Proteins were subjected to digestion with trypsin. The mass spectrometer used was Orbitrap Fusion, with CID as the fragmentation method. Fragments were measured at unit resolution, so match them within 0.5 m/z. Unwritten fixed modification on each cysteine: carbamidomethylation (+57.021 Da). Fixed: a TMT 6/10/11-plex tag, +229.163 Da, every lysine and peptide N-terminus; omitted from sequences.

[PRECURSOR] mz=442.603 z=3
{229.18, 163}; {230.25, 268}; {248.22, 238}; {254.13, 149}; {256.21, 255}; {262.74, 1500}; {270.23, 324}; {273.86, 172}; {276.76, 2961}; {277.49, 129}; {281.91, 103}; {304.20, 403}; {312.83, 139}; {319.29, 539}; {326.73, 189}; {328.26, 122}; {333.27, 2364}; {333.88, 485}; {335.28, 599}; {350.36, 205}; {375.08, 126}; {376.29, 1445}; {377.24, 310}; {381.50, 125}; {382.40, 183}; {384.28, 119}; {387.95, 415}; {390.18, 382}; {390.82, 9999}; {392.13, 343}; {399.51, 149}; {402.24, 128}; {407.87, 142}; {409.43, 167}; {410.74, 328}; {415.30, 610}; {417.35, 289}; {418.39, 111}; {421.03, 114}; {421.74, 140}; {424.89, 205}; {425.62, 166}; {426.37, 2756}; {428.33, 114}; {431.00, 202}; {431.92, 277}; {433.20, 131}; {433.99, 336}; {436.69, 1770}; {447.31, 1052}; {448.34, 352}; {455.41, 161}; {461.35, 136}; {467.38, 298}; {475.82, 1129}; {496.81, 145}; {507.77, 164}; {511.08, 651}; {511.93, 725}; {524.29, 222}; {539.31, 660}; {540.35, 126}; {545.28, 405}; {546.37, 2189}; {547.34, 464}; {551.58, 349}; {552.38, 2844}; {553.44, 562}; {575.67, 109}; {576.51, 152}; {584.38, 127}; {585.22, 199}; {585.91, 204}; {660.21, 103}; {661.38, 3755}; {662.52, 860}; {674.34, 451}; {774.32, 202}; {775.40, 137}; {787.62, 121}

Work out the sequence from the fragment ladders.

For the precursor at m/z 442.603 in charge state 3+, the neutral mass is 1324.787 Da.

In the y series, reading runs from the C-terminus and begins at water plus a proton (19.018):
y1 376.29: +357.27 = K(+229.16)
y2 447.31: +71.02 = A
y3 546.37: +99.06 = V
y4 661.38: +115.01 = D
Going from the last y ion to the whole peptide (MH+): 664.41 = a gap that this step does not resolve

The b ions, taken from the N-terminus, build up from a proton (1.007):
b2 415.30: +414.29 = perhaps A + N, or G + Q, after taking off the terminal +229.16 (order unknown)
b3 552.38: +137.08 = H

Across the two ladders, b 552.38 to the complement of y 661.38: 113.04 = L/I

What the steps support is [414.29]HLDVAK; they leave the rest open. I and L are not distinguished.

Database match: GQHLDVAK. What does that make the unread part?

414.29: [TMT6plex]-GQ, 414.243 by calculation
Peptide mass: 1324.787 Da (calculated).

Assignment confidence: very high
What each peak is:
- y(1), 376.29
- y(2), 447.31
- y(3), 546.37
- y(4), 661.38
- y(5)^2, 387.95
- b(2), 415.30
- b(3), 552.38
- b(3)^2, 276.76
- b(4)^2, 333.27
- b(5)^2, 390.82
- b(7)^2, 475.82
- a(3), 524.29
- precursor-H2O^3, 436.69
- y(1) M+1, 377.24
- y(2) M+1, 448.34
- y(3) M+1, 547.34
- b(3) M+1, 553.44
- y(4) M+1, 662.52